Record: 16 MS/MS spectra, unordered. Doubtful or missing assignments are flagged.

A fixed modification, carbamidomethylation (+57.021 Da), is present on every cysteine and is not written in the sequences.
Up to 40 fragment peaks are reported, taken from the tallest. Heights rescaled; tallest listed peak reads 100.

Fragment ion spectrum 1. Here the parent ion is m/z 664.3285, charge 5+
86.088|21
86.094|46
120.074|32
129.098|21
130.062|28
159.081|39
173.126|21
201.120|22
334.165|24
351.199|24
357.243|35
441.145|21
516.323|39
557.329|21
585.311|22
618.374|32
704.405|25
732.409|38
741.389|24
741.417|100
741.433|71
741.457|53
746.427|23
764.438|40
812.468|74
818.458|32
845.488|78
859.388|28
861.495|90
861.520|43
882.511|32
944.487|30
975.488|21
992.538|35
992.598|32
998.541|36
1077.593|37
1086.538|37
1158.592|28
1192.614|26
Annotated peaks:
  861.495 y7
  86.094 immonium L/I
  764.438 y6
  516.323 y4
  746.427 y6-H2O
  201.120 b2
  173.126 a2
Proposed sequence: TVCIYGHLDVQPAALEDGWDSEPFTLVER
Confidence in the match: weak, 60%

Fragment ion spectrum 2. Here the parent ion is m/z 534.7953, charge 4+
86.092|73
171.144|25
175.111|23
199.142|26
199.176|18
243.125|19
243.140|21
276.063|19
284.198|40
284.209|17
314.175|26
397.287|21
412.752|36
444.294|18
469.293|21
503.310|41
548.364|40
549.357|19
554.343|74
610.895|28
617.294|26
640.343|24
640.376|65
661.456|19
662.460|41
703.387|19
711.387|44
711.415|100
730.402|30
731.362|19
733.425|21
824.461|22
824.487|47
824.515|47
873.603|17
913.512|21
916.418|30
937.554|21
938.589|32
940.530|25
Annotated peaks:
  554.343 y10^2
  824.487 y7
  711.387 y6
  284.198 LGI internal
  916.418 b8
  199.142 b2
  640.343 y5
  937.554 y8
Proposed sequence: VVIEACDELGIILAHTNLR
Confidence in the match: strong, 90%
Modifications: only the fixed ones; Formula: C93H158N26O29S

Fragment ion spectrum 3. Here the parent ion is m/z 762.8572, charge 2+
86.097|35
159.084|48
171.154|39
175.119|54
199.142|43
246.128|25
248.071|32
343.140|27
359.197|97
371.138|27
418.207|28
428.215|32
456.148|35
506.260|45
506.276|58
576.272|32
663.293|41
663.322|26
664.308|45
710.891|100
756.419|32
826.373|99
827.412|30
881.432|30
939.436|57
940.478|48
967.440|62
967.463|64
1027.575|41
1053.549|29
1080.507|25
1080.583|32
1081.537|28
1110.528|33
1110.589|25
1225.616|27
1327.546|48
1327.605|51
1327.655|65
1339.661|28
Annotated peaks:
  826.373 y7
  939.436 y8
  175.119 y1
  663.293 y6
  86.097 immonium L/I
  576.272 y5
  418.207 y3
Proposed sequence: WGGDGLLYSASQDR
Confidence in the match: strong, 90%
Modifications: none; Formula: C66H97N19O23

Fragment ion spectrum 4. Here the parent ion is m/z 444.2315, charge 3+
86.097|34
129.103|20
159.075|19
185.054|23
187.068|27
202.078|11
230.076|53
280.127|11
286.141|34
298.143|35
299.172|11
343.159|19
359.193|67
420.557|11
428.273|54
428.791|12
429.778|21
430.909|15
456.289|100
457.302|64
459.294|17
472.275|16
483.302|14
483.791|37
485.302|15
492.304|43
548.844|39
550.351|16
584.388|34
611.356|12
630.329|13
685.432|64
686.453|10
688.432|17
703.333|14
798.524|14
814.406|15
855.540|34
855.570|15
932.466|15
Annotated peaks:
  359.193 y3
  86.097 immonium L/I
  286.141 b3
  187.068 b2
  129.103 y1-H2O
  159.075 a2
  472.275 y4
  932.466 y9
  814.406 y8-NH3
Proposed sequence: DAVITSNGTLPDK
Confidence in the match: strong, 90%
Modifications: none; Formula: C56H95N15O22

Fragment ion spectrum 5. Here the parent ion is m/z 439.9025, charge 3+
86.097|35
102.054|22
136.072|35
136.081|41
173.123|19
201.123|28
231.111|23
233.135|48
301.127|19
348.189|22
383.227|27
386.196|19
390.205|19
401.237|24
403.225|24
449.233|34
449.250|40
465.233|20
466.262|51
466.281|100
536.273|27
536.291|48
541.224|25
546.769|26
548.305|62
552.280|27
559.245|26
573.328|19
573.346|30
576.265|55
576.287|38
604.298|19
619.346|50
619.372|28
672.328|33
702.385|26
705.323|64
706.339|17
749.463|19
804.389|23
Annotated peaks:
  705.323 y6
  576.265 y5
  86.097 immonium L/I
  201.123 b2
  383.227 b4-H2O
  559.245 y5-NH3
  401.237 b4
  804.389 y7
  102.054 immonium E
  390.205 y3
Proposed sequence: SITVLVEGENTR
Confidence in the match: very strong, 99%
Modifications: none; Formula: C55H96N16O21

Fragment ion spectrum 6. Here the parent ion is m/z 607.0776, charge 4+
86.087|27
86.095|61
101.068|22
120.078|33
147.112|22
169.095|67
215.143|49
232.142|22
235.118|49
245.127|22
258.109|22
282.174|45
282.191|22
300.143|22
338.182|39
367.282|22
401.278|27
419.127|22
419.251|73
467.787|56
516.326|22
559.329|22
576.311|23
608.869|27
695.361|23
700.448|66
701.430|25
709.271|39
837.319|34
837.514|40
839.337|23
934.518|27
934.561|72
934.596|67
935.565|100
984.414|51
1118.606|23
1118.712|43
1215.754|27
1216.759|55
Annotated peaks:
  419.251 y7^2
  934.561 y8
  700.448 y6
  86.095 immonium L/I
  467.787 y8^2
  984.414 b8
  837.514 y7
  709.271 b6
  837.319 b7
  1215.754 y11
  516.326 y4
  245.127 a3
Proposed sequence: GSQECFQFILPALPHAIDLLR
Confidence in the match: strong, 90%
Modifications: only the fixed ones; Formula: C111H173N29O30S

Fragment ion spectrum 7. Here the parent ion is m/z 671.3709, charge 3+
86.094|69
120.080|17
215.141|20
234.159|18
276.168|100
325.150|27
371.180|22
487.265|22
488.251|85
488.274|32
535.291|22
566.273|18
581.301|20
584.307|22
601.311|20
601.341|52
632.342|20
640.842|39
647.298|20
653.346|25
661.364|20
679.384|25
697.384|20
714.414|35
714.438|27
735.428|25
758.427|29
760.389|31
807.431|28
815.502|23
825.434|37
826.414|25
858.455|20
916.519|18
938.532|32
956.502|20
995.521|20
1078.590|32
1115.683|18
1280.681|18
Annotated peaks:
  276.168 y2
  488.251 y4
  86.094 immonium L/I
  601.341 y5
  640.842 b13-H2O^2
  825.434 b8
  714.414 y6
  1078.590 b11-H2O
  938.532 b9
  807.431 b8-H2O
  584.307 y5-NH3
  697.384 y6-NH3
  215.141 TL internal
  995.521 b10
  566.273 b5-H2O
  916.519 y8
  1280.681 b13-H2O
  120.080 immonium F
Proposed sequence: EGFLHLGALGTTTLLPDTR
Confidence in the match: strong, 90%
Modifications: none; Formula: C90H146N24O28

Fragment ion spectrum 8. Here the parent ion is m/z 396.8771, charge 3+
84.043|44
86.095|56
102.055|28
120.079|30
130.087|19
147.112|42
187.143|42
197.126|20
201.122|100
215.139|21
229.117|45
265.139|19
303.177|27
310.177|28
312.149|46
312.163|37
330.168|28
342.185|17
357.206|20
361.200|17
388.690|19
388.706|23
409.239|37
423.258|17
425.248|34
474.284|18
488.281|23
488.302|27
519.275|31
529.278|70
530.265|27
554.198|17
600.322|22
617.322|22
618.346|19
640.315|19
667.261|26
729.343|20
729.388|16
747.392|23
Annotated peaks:
  201.122 a2
  86.095 immonium L/I
  229.117 b2
  84.043 immonium E-H2O
  147.112 y1
  102.055 immonium E
  330.168 b3
  488.281 y4
  617.322 y5
  729.343 y6-NH3
  130.087 y1-NH3
Proposed sequence: DLTLEENQVK
Confidence in the match: very strong, 99%
Modifications: none; Formula: C50H85N13O20

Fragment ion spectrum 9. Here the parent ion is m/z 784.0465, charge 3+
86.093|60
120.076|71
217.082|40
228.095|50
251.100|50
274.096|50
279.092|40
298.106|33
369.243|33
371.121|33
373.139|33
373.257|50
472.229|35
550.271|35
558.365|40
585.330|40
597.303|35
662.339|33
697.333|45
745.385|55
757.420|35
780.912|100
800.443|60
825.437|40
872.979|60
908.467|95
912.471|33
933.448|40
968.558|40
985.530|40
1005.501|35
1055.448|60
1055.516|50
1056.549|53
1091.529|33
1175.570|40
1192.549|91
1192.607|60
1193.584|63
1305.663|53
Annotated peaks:
  780.912 y13^2
  1192.549 y9
  872.979 y15^2
  745.385 y12^2
  1305.663 y10
  373.257 y3
  1055.516 y8
  585.330 y5
  371.121 b4-H2O
Proposed sequence: DGTDGCALAALIHFYCPDVVR
Confidence in the match: strong, 90%
Modifications: only the fixed ones; Formula: C102H156N28O32S2

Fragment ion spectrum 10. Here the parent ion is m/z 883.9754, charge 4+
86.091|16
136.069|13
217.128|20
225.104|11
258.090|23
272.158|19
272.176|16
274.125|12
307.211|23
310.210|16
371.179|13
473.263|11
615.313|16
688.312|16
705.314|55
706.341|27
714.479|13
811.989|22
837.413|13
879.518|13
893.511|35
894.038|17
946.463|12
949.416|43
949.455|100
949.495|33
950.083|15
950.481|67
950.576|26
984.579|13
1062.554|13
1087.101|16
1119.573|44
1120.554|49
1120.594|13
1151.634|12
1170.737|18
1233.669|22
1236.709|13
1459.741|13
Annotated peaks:
  949.455 y7
  705.314 y5
  893.511 b17^2
  307.211 b3-H2O
  272.158 LSA internal
  1087.101 b20^2
  310.210 PVI internal
Proposed sequence: KPVIYLSAAARPGLGQYLCNQLGLPFPCLCR
Confidence in the match: weak, 60%

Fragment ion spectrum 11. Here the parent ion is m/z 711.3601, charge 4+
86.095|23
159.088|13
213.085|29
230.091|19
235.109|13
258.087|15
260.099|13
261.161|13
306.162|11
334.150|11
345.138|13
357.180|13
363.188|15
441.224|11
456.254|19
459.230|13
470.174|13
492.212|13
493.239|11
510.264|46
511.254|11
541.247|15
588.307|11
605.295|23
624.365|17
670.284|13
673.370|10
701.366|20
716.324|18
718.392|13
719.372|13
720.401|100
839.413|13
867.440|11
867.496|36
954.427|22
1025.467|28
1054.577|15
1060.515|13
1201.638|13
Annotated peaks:
  720.401 y6
  510.264 y4
  86.095 immonium L/I
  605.295 b5
  363.188 y3
  261.161 b2
  357.180 ENI internal
  470.174 PCPD internal
  492.212 FTEN internal
Proposed sequence: IFTENIVEQPCPDVFWFPIFSEK
Confidence in the match: weak, 60%

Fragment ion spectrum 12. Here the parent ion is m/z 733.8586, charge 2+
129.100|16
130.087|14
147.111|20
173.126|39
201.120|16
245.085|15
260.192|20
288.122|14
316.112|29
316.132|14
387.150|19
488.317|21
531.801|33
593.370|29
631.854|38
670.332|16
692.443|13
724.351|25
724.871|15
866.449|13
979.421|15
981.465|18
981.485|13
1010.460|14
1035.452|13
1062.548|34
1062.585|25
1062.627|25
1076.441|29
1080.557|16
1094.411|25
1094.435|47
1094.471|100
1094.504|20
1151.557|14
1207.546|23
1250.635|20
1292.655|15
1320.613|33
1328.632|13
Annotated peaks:
  1094.435 b9
  1320.613 b11
  316.112 AED internal
  1076.441 b9-H2O
  1207.546 b10
  488.317 y4
  260.192 y2
  147.111 y1
  1250.635 y10
  979.421 b8
  130.087 y1-NH3
Proposed sequence: ESYENRAEDIIK
Confidence in the match: strong, 90%
Modifications: none; Formula: C62H99N17O24

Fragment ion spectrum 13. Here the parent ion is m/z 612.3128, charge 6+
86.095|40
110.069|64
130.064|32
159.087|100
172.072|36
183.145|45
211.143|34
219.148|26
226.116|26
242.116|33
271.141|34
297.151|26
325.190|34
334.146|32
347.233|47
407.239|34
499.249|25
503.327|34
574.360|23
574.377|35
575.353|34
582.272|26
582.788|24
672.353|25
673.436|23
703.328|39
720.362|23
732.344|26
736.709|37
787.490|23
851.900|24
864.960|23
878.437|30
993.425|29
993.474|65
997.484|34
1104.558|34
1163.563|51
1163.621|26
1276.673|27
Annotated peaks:
  110.069 immonium H
  1163.563 y23^2
  347.233 y3
  86.095 immonium L/I
  503.327 y5
  407.239 b4
  672.353 b12^2
  673.436 y7
  574.360 y6
Proposed sequence: LGVHPLSCHGWVLGEHGDSSVPVWSGMNVAGVSLK
Confidence in the match: weak, 60%

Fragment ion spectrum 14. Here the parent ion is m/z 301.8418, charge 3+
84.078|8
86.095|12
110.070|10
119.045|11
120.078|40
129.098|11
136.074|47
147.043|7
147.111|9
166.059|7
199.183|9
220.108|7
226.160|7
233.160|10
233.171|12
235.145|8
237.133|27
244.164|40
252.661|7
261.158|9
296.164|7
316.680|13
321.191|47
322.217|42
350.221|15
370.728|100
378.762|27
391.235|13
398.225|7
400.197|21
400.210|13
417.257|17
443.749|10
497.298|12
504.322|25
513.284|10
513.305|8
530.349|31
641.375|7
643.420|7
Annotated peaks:
  370.728 y6^2
  321.191 y5^2
  136.074 immonium Y
  244.164 y2
  237.133 VH internal
  504.322 y4
  400.197 b3
  391.235 y3
  86.095 immonium L/I
  513.284 b4
  110.070 immonium H
  147.111 y1
  261.158 LF internal
  235.145 a2
  641.375 y5
  252.661 y4^2
  296.164 precursor-NH3^3
Proposed sequence: YVHLFPK
Confidence in the match: very strong, 99%
Modifications: none; Formula: C46H66N10O9

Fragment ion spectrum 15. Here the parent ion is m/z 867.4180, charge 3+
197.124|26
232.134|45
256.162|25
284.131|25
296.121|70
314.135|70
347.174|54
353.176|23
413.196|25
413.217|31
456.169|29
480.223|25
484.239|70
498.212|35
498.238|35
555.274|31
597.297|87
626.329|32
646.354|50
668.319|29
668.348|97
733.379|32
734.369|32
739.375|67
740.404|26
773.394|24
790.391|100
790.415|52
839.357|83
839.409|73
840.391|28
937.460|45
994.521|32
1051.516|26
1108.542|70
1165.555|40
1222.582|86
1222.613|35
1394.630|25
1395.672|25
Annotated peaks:
  790.391 y7
  597.297 b6
  1222.582 y13
  839.357 y18^2
  1108.542 y11
  739.375 b8
  347.174 y3
  937.460 y8
  1165.555 y12
  733.379 y6
  668.319 b7
  1051.516 y10
  480.223 b5-H2O
  1394.630 y15
  284.131 PGE internal
Proposed sequence: (ac)-AAPSEVAAIAPGEGDGGGGGFGSWLDGR
Confidence in the match: strong, 90%
Modifications: acetylation on the N-terminus; Formula: C112H166N32O40

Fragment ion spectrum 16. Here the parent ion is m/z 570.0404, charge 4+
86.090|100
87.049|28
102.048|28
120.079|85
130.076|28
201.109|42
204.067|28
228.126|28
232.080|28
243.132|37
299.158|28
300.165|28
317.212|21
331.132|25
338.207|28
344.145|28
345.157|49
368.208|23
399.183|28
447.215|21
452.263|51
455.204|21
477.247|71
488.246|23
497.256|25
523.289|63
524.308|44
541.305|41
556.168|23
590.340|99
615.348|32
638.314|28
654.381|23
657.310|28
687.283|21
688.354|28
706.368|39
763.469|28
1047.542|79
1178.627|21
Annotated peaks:
  590.340 y5
  120.079 immonium F
  477.247 y4
  523.289 b5-H2O
  345.157 ICA internal
  541.305 b5
  243.132 b2
  338.207 b3-H2O
  638.314 y11^2
  654.381 b6
  317.212 y3
Proposed sequence: ELLNALFSNPMDDNLICAVK
Confidence in the match: strong, 90%
Modifications: only the fixed ones; Formula: C99H161N25O32S2

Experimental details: The sample was obtained from Homo sapiens. Deep proteome profiling of a human induced pluripotent stem cell line by single-shot LC-MS/MS on a two-meter monolithic silica C18 capillary column without prefractionation. there are no experimental groups. Protease: trypsin. Spectra were acquired on TripleTOF 5600.